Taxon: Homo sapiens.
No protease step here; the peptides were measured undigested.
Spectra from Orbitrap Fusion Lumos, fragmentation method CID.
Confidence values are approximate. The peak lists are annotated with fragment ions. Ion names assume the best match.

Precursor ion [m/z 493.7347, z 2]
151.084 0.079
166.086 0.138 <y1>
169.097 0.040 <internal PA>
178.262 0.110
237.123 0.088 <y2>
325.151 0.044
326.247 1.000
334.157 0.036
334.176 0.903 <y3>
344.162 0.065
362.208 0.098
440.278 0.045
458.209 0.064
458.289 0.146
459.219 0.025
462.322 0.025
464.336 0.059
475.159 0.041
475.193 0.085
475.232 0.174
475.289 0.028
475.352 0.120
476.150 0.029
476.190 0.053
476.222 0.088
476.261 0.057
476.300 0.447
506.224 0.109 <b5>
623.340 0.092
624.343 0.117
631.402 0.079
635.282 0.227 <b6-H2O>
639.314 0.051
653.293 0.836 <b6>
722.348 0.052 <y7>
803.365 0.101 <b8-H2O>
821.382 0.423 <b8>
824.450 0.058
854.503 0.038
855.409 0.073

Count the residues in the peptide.
9 amino acid residues.

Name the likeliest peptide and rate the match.
TYGPSFPAF
Reliability: confident
Other possibilities: -

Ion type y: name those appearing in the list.
y1, y2, y3 and y7.

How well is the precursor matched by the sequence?
The calculated m/z comes out at 493.7345, for an error of +0.3 ppm.